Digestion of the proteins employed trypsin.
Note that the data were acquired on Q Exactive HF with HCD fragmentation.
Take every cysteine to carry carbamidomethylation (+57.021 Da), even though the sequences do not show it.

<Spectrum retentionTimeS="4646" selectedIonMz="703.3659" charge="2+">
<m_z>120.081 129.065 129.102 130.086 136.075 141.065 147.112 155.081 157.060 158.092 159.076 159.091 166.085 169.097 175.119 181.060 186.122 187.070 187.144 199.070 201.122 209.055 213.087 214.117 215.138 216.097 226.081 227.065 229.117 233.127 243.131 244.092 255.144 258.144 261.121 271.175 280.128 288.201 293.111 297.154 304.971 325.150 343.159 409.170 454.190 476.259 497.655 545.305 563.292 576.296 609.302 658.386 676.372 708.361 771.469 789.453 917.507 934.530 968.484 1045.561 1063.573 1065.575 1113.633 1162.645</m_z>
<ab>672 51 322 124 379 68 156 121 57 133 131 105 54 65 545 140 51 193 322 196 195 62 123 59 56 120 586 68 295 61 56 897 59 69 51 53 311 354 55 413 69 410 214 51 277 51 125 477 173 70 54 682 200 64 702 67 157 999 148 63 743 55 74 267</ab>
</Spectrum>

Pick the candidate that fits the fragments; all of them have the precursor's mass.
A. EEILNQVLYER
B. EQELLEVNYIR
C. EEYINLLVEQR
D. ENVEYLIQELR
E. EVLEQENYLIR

D - ENVEYLIQELR. The matched b and y ions number 1 for A, 2 for B, 1 for C, 10 for D and 3 for E.

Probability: 99%
Peak annotations: 136.075: immonium Y, 158.092: y1-NH3, 175.119: y1, 186.122: int(NV-CO), 201.122: int(VE-CO), 214.117: int(NV), 215.138: int(EL-CO), 216.097: a2, 226.081: b2-H2O, 227.065: b2-NH3, 229.117: int(VE), 243.131: int(EL), 244.092: b2, 271.175: y2-NH3, 288.201: y2, 293.111: int(EY), 325.150: b3-H2O, 343.159: b3, 454.190: b4-H2O, 545.305: y4, 658.386: y5, 771.469: y6, 917.507: y7-NH3, 934.530: y7, 1045.561: y8-H2O, 1063.573: y8, 1162.645: y9